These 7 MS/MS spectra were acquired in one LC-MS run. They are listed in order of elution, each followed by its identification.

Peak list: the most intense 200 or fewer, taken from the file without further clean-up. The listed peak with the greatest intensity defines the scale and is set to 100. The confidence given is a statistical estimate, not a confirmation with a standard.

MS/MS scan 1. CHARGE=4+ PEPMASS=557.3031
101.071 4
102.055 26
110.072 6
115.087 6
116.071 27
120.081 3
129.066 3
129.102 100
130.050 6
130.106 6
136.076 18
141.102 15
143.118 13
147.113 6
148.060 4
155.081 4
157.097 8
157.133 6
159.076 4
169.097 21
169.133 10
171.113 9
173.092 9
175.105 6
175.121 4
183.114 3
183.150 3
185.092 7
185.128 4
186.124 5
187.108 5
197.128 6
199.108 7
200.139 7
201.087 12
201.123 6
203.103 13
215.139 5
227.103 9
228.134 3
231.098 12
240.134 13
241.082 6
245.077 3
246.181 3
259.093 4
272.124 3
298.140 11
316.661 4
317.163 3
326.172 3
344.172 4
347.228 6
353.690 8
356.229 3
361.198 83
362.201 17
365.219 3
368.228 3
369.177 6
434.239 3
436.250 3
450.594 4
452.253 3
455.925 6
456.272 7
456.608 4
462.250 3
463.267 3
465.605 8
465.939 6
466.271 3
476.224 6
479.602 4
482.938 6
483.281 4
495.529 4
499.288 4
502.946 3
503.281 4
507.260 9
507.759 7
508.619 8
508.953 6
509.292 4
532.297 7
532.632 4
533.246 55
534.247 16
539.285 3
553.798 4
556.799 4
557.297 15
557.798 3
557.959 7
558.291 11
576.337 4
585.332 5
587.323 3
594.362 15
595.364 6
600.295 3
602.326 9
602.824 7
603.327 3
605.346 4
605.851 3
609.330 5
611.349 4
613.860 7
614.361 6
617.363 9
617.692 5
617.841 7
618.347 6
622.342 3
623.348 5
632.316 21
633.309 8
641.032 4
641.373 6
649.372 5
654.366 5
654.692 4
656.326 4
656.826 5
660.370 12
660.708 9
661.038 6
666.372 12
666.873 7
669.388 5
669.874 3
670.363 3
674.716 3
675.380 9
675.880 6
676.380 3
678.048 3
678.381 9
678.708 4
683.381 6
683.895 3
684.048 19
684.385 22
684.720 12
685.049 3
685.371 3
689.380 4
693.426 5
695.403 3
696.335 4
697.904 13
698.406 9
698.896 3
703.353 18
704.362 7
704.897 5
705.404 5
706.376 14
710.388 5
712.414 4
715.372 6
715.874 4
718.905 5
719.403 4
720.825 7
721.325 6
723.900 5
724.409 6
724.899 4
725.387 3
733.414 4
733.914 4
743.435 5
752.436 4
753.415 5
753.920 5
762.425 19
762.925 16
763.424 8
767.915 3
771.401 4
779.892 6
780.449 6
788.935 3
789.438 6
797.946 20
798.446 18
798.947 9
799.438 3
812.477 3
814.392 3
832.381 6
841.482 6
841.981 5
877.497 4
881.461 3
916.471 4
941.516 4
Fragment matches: y1 +R = 175.121 | y2 +W = 361.198 | y3 +D = 476.224 | y4 +G = 533.246 | y5 +V = 632.316 | y5^2+ = 316.661 | y6 +A = 703.353 | b3 +KQV = 356.229 | b10^2+ = 613.860 | b12^2+ +PA = 697.904 | b12^3+ = 465.605 | b13^2+ +E = 762.425 | b13^3+ = 508.619 | b14^2+ +A = 797.946 | b14^3+ = 532.297 | y2-17 = 344.172 | b2-17 = 240.134 | b2-18^2+ = 120.081 | b10-17^2+ = 605.346 | b13-18^2+ = 753.415 | b14-18^2+ = 788.935 | internal AVG = 228.134 | internal AEA = 272.124 | internal EPA = 298.140 | internal PAEA = 369.177 | imm Q = 101.071 | imm E = 102.055 | y5^2+ isotope = 317.163 | y2 isotope = 362.201 | b12^3+ isotope = 465.939 | b12^3+ 2nd isotope = 466.271 | b13^3+ isotope = 508.953 | b13^3+ 2nd isotope = 509.292 | b14^3+ isotope = 532.632 | y4 isotope = 534.247 | b10-17^2+ isotope = 605.851 | b10^2+ isotope = 614.361 | b12^2+ isotope = 698.406 | y6 isotope = 704.362 | b13-18^2+ isotope = 753.920 | b13^2+ isotope = 762.925 | b13^2+ 2nd isotope = 763.424 | b14-18^2+ isotope = 789.438 | b14^2+ isotope = 798.446 | b14^2+ 2nd isotope = 798.947
Top candidate: KQVKKEVKEEPAEAVGDWR
Certainty: probable
Modified residues: none

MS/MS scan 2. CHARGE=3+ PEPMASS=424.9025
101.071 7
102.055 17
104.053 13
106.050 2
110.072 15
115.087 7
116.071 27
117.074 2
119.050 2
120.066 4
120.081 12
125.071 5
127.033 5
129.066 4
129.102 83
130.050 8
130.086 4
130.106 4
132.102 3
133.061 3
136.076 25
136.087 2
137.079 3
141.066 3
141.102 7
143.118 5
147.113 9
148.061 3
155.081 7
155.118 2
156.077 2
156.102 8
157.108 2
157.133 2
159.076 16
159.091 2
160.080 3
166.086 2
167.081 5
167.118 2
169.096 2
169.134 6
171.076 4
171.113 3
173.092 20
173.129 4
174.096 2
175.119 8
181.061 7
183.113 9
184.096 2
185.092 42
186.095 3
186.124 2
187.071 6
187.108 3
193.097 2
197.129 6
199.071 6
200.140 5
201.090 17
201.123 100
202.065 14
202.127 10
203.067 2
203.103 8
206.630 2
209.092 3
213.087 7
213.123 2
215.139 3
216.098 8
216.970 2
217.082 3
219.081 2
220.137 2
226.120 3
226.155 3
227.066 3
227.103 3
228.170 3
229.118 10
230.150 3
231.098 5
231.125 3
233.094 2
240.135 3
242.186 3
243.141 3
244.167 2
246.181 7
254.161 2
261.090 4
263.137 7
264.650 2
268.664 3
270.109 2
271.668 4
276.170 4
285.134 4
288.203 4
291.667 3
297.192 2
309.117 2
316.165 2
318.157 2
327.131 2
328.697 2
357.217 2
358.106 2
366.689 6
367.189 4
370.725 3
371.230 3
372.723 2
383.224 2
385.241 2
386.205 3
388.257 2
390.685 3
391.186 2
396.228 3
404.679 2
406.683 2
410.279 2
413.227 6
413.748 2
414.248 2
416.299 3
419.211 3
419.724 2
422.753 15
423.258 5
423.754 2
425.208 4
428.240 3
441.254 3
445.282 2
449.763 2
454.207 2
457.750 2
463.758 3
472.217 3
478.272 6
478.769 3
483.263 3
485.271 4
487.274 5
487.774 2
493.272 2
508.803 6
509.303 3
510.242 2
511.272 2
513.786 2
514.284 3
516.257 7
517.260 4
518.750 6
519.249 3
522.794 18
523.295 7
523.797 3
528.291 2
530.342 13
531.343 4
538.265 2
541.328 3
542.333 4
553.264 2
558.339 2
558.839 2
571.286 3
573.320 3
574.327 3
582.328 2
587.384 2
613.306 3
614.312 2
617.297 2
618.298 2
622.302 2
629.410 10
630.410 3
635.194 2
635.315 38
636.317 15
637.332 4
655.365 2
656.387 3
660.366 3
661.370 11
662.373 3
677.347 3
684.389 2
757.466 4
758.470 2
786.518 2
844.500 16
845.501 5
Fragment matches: y1 +R = 175.119 | y2 +L = 288.203 | y3 +K = 416.299 | y4 +N = 530.342 | y5 +V = 629.410 | y6 +Q = 757.466 | y7 +S = 844.500 | y7^2+ = 422.753 | y8^2+ +E = 487.274 | y9^2+ +A = 522.794 | b2 +DI = 229.118 | y1-18 = 157.108 | y3-17^2+ = 200.140 | y6-17^2+ = 370.725 | y7-18^2+ = 413.748 | y8-18^2+ = 478.272 | y9-18^2+ = 513.786 | y9-17^2+ = 514.284 | a2 = 201.123 | imm Q = 101.071 | imm E = 102.055 | a2 isotope = 202.127 | y6-17^2+ isotope = 371.230 | y7-18^2+ isotope = 414.248 | y7^2+ isotope = 423.258 | y8^2+ isotope = 487.774 | y9^2+ isotope = 523.295 | y9^2+ 2nd isotope = 523.797 | y4 isotope = 531.343 | y5 isotope = 630.410 | y6 isotope = 758.470 | y7 isotope = 845.501
Top candidate: DIAESQVNKLR
Certainty: confident
Modified residues: none

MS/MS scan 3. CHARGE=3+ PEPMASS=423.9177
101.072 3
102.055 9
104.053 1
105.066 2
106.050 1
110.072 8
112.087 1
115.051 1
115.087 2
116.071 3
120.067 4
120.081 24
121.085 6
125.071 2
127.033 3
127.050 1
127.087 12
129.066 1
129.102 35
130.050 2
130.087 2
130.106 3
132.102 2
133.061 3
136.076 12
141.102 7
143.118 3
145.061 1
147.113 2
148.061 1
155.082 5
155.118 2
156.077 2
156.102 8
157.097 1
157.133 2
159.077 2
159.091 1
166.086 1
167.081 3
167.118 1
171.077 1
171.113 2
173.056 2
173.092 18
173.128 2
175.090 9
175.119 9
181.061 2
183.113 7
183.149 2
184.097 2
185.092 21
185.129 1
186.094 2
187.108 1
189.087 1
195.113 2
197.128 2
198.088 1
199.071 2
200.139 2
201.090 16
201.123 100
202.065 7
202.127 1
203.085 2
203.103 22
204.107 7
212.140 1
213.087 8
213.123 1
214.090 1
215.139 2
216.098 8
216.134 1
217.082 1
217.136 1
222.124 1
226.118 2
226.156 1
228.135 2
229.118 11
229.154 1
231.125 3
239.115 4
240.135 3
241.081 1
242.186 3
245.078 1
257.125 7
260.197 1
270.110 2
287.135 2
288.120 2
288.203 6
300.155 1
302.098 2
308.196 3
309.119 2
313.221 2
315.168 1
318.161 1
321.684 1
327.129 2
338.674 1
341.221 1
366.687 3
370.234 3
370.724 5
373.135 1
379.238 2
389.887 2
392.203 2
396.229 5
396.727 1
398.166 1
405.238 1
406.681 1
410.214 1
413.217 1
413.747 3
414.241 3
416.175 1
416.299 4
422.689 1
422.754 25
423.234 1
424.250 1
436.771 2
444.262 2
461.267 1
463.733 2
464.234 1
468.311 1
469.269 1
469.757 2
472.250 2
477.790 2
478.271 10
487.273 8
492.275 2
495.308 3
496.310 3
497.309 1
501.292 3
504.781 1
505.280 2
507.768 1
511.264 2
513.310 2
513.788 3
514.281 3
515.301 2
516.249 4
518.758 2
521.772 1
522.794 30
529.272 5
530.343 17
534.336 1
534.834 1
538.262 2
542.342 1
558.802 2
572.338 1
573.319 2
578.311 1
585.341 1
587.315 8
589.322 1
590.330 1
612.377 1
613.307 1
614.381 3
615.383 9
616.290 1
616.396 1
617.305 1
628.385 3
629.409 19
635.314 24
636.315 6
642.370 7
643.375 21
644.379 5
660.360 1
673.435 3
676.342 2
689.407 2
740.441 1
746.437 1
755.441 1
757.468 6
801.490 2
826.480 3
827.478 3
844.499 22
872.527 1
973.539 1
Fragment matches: y1 +T = 120.067 | y2 +H = 257.125 | y2^2+ = 129.066 | y4 +SK = 472.250 | y5 +G = 529.272 | y6^2+ +L = 321.684 | y7 +L = 755.441 | y8 +A = 826.480 | y8^2+ = 413.747 | y9^2+ +K = 477.790 | y10^2+ +L = 534.336 | b2 +AM = 203.085 | b4 +LK = 444.262 | b5 +A = 515.301 | b6 +L = 628.385 | y1-18 = 102.055 | y2-18 = 239.115 | y5-18 = 511.264 | a2 = 175.090 | imm M = 104.053 | imm H = 110.072 | y10^2+ isotope = 534.834
Top candidate: AMLKALLGSKHT
Certainty: probable
Modified residues: none

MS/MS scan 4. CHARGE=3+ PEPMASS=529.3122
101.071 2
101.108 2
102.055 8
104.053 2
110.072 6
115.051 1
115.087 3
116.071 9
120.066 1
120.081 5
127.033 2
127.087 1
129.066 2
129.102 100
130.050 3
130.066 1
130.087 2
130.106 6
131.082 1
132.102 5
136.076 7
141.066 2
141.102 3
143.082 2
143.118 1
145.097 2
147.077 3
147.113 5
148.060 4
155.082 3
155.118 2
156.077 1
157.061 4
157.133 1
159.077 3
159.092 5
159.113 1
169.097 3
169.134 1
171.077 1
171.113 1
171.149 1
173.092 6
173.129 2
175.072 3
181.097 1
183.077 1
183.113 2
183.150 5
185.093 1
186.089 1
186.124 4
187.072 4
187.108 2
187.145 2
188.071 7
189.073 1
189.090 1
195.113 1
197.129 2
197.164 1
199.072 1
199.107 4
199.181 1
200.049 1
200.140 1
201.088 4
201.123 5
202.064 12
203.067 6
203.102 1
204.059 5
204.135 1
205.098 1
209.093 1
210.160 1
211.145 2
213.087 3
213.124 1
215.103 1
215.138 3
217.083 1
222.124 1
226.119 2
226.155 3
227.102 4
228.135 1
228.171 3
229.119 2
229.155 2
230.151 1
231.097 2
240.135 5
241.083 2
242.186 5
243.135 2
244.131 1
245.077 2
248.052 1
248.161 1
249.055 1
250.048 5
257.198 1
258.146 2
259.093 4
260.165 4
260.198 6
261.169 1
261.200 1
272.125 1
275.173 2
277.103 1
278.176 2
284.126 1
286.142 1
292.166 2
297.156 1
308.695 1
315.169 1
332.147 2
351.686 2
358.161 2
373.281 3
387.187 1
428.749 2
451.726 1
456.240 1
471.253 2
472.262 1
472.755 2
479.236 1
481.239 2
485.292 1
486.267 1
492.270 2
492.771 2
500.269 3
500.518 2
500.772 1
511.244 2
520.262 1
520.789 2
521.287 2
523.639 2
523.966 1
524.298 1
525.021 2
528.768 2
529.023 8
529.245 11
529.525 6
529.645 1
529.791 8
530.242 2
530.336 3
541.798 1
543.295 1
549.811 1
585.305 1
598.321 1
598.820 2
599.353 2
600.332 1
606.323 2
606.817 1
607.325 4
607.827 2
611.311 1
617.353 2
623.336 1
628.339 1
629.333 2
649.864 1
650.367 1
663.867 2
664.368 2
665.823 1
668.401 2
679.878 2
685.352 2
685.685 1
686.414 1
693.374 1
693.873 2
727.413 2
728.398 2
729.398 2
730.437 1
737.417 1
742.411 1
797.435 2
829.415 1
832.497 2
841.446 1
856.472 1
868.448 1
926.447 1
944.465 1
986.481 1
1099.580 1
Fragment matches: y1 +I = 132.102 | y2 +K = 260.198 | y3 +L = 373.281 | y3^2+ = 187.145 | y5 +ED = 617.353 | y6 +I = 730.437 | y12^2+ = 679.878 | b2 +KV = 228.171 | b6 = 599.353 | b8^2+ +KE = 428.749 | b9^2+ +I = 485.292 | b10^2+ +E = 549.811 | b11^2+ +D = 607.325 | b12^2+ +L = 663.867 | y2-18 = 242.186 | y5-17 = 600.332 | y9-17^2+ = 543.295 | b2-18 = 210.160 | b2-17 = 211.145 | b11-18^2+ = 598.321 | a1 = 101.108 | a3 = 257.198 | parent-17^3+ = 523.639 | imm E = 102.055 | y2 isotope = 261.200 | b11-18^2+ isotope = 598.820 | b11^2+ isotope = 607.827 | b12^2+ isotope = 664.368
Top candidate: KVGKADKEIEDLKI
Certainty: probable
Modified residues: none

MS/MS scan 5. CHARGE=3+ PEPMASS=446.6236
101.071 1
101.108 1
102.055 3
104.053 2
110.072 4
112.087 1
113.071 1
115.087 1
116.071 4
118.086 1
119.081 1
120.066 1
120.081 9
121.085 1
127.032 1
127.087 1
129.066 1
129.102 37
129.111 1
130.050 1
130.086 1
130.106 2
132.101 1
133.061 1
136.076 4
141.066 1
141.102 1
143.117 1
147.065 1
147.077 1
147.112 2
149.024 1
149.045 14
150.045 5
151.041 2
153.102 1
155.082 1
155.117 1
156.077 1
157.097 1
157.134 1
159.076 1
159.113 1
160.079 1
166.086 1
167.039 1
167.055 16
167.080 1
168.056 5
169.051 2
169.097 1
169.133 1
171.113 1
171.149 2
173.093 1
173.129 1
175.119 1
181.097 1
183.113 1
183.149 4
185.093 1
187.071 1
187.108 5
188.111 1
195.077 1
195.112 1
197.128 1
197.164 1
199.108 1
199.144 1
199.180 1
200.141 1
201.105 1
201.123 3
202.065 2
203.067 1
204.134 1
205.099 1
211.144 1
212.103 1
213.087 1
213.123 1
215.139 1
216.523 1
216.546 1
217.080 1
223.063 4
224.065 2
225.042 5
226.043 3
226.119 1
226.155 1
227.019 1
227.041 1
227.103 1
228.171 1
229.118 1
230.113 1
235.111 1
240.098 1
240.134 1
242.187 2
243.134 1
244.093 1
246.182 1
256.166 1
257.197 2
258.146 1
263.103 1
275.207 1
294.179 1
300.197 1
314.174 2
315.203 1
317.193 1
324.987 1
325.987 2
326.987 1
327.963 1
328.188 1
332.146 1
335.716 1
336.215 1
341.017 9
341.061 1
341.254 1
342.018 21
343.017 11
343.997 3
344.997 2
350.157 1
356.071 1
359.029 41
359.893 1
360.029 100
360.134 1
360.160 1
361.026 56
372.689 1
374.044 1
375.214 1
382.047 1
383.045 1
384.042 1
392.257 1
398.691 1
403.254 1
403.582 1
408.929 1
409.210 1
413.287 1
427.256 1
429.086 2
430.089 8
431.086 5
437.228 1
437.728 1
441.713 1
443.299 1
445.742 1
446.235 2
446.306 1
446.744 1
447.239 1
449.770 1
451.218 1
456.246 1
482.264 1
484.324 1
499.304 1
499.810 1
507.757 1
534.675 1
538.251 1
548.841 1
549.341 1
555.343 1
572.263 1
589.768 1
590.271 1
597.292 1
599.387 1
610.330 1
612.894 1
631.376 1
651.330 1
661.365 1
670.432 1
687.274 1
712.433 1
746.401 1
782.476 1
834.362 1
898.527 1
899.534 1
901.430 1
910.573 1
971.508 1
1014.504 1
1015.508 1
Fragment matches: y2 +PA = 187.108 | y3 +K = 315.203 | y4 +K = 443.299 | y6 +GV = 599.387 | y6^2+ = 300.197 | y7 +A = 670.432 | y7^2+ = 335.716 | y8^2+ +L = 392.257 | y9 +D = 898.527 | y9^2+ = 449.770 | y10^2+ +V = 499.304 | y11^2+ +V = 548.841 | y12^2+ +K = 612.894 | y12^3+ = 408.929 | b2 +IK = 242.187 | b3 +V = 341.254 | b5 +VD = 555.343 | y2-18 = 169.097 | imm K = 101.108 | y2 isotope = 188.111 | y7^2+ isotope = 336.215 | y10^2+ isotope = 499.810 | y11^2+ isotope = 549.341 | y9 isotope = 899.534
Top candidate: IKVVDLAGVKKPA
Certainty: probable
Modified residues: none

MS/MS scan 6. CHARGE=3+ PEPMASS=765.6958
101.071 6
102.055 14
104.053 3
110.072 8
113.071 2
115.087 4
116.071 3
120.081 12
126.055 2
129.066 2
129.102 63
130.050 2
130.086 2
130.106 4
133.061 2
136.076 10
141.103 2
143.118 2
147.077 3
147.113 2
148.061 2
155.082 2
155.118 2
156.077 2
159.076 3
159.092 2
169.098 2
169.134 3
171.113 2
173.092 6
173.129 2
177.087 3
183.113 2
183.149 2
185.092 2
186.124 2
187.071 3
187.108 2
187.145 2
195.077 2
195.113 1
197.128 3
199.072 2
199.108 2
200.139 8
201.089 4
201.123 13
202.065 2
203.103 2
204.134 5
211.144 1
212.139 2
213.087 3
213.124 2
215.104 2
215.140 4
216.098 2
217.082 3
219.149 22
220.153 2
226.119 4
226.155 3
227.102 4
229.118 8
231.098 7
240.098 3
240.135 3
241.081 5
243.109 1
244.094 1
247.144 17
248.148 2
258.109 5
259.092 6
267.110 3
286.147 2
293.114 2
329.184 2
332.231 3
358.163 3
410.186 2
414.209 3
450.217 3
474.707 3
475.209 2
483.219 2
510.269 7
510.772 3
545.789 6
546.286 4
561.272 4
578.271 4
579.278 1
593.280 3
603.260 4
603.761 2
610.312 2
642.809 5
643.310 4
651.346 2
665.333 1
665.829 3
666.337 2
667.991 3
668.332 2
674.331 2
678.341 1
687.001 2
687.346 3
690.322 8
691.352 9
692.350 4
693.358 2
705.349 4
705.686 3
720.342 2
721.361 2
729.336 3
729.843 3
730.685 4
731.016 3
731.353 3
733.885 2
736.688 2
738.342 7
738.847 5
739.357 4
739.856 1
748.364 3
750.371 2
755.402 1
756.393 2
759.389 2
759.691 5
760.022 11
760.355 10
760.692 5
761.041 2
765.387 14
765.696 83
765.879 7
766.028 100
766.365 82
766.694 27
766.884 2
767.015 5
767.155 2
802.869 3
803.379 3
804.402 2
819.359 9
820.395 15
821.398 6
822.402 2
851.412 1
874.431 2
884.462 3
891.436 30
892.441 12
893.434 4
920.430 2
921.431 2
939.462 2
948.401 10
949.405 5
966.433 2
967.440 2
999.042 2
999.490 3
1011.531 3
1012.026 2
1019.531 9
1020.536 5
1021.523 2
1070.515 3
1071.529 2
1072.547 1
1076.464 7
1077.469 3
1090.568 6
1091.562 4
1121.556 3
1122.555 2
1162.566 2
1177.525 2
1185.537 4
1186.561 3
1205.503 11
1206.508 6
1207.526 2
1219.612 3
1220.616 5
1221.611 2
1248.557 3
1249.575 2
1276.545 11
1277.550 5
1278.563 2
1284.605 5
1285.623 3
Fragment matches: y4 = 450.217 | y5 +Q = 578.271 | y6 +L = 691.352 | y7 +E = 820.395 | y8 +A = 891.436 | y9 +K = 1019.531 | y9^2+ = 510.269 | y10 +A = 1090.568 | y10^2+ = 545.789 | y11 +E = 1219.612 | y11^2+ = 610.312 | y12^2+ +Q = 674.331 | y14^2+ +EE = 803.379 | b2 +RE = 286.147 | b3 +Q = 414.209 | b4 +F = 561.272 | b5 +E = 690.322 | b6 +E = 819.359 | b6^2+ = 410.186 | b7 +E = 948.401 | b7^2+ = 474.707 | b8 +Q = 1076.464 | b9 +E = 1205.503 | b9^2+ = 603.260 | b10 +A = 1276.545 | b12^2+ +KA = 738.342 | b13^2+ +E = 802.869 | y10-18 = 1072.547 | y12-18^2+ = 665.333 | y12-17^2+ = 665.829 | b12-18^2+ = 729.336 | a10 = 1248.557 | parent-18^3+ = 759.691 | parent-17^3+ = 760.022 | parent^3+ = 765.696 | internal EAK = 329.184 | imm Q = 101.071 | imm E = 102.055 | imm M = 104.053 | imm F = 120.081 | b7^2+ isotope = 475.209 | y9^2+ isotope = 510.772 | y10^2+ isotope = 546.286 | y5 isotope = 579.278 | b9^2+ isotope = 603.761 | y12-17^2+ isotope = 666.337 | y6 isotope = 692.350 | y6 2nd isotope = 693.358 | b12-18^2+ isotope = 729.843 | b12^2+ isotope = 738.847 | parent-17^3+ isotope = 760.355 | parent-17^3+ 2nd isotope = 760.692 | parent^3+ isotope = 766.028 | parent^3+ 2nd isotope = 766.365 | parent^3+ 3rd isotope = 766.694 | y7 isotope = 821.398 | y7 2nd isotope = 822.402 | y8 isotope = 892.441 | b7 isotope = 949.405 | y9 isotope = 1020.536 | b8 isotope = 1077.469 | b9 isotope = 1206.508 | y11 isotope = 1220.616 | y11 2nd isotope = 1221.611 | b10 isotope = 1277.550 | b10 2nd isotope = 1278.563
Top candidate: REQFEEEQEAKAELQRGMS
Certainty: confident
Modified residues: none

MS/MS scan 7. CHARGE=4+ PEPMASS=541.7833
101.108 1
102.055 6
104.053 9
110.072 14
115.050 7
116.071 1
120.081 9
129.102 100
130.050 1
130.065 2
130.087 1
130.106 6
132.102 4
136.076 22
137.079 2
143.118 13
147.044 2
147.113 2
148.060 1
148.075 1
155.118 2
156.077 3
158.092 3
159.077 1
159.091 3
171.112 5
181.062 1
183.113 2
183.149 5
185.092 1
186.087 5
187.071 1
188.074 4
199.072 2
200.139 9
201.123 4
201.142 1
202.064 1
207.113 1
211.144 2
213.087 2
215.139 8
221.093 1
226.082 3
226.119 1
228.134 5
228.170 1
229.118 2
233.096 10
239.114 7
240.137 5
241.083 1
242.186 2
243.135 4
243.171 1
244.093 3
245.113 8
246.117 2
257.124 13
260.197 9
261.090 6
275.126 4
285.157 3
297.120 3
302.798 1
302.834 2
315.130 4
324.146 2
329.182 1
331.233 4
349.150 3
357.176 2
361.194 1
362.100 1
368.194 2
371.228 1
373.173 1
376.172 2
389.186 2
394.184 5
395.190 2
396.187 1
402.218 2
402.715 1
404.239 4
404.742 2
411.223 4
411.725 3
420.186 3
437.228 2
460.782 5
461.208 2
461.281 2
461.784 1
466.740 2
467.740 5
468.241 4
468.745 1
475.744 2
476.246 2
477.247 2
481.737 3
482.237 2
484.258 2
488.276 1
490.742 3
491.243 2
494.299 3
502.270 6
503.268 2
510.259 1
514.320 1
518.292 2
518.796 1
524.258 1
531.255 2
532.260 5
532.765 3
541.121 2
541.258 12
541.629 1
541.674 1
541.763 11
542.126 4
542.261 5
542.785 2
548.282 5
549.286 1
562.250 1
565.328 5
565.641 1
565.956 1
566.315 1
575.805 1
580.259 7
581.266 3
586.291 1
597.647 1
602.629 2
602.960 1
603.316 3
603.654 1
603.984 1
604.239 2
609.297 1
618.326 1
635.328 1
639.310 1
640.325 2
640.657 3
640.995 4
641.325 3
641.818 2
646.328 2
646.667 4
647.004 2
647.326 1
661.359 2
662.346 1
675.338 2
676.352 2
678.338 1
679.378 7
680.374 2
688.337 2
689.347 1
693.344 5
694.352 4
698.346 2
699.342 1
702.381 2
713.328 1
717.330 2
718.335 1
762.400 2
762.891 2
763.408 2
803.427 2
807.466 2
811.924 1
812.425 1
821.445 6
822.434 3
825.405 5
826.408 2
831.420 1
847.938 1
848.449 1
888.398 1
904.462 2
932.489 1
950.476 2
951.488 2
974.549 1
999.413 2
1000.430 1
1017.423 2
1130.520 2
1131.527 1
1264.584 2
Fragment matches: y1 +L = 132.102 | y2 +K = 260.197 | y3 +A = 331.233 | y4 +Y = 494.299 | y5 +A = 565.328 | y6 +N = 679.378 | y7 +K = 807.466 | y7^2+ = 404.239 | y8^2+ +I = 460.782 | y9^2+ +D = 518.292 | y10^2+ +D = 575.805 | y12^2+ +NM = 698.346 | y13^2+ +K = 762.400 | y14^2+ +V = 811.924 | y16^2+ +NA = 904.462 | y16^3+ = 603.316 | y17^3+ +E = 646.328 | b2 +GG = 115.050 | b3 +L = 228.134 | b4 +E = 357.176 | b19^3+ = 678.338 | y2-18 = 242.186 | y2-17 = 243.171 | y6-17 = 662.346 | y14-17^2+ = 803.427 | a3 = 200.139 | a4 = 329.182 | internal NAV = 285.157 | internal ENA-18 = 297.120 | internal ENA = 315.130 | internal NAY = 349.150 | internal MDD = 362.100 | internal NAYA = 420.186 | internal KNAY = 477.247 | imm K = 101.108 | imm E = 102.055 | imm M = 104.053 | imm Y = 136.076 | imm Y isotope = 137.079 | a3 isotope = 201.142 | y7^2+ isotope = 404.742 | y8^2+ isotope = 461.281 | y8^2+ 2nd isotope = 461.784 | y9^2+ isotope = 518.796 | y16^3+ isotope = 603.654 | y16^3+ 2nd isotope = 603.984 | y17^3+ isotope = 646.667 | y17^3+ 2nd isotope = 647.004 | y14^2+ isotope = 812.425
Top candidate: GGLENAVKNMDDIKNAYAKL
Certainty: confident
Modified residues: none

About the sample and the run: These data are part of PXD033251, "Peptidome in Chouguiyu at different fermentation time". Material from Siniperca chuatsi was analysed. Sample details: material: fermented fish (Chouguiyu); treatment: spontaneous fermentation; time: 8 days fermentation; extract: peptide extract (0.01 M HCl, ethanol deproteinised). No digest: the peptides were measured without adding a protease. Precursors were fragmented using HCD; instrument: Q Exactive HF.